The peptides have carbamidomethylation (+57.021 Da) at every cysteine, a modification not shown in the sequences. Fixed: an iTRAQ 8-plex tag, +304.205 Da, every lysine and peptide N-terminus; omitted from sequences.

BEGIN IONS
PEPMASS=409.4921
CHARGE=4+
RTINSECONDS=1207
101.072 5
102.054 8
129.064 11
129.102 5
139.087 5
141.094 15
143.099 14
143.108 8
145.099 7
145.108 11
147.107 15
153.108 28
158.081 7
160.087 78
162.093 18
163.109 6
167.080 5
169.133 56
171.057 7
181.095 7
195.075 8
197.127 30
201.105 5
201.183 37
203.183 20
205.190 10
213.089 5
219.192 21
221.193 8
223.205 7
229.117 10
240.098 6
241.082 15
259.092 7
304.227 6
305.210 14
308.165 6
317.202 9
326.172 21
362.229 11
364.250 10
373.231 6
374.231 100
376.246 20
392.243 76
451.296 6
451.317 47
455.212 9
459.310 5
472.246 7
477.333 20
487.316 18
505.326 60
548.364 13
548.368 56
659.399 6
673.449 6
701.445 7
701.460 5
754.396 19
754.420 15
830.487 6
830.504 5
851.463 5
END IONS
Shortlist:
  SLPVEEQPK (99%)
Modifications: only the fixed ones; Formula: C59[13C]14H123N17[15N]2O22; Calculated monoisotopic mass: 1633.9500 Da; Precursor error: -6.6 ppm; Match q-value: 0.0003; Organism: Mus musculus; Precursor neutral mass: 1633.939 Da; Residues the ladder does not order: P3-V4, E6-Q7
Labelled peaks: {"102.054": "immonium E", "305.210": "intact tag", "326.172": "int. PVE", "364.250": "a1", "392.243": "b1", "451.317": "y1", "455.212": "int. PVEE", "477.333": "a2", "487.316": "b2-H2O", "505.326": "b2", "548.368": "y2", "659.399": "y3-NH3", "673.449": "a4", "701.445": "b4", "830.487": "b5"}

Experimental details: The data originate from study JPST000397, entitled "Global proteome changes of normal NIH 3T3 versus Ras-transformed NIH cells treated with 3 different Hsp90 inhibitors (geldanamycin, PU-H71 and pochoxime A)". Sample species: Mus musculus. The digestion used trypsin. The data come from TripleTOF 5600.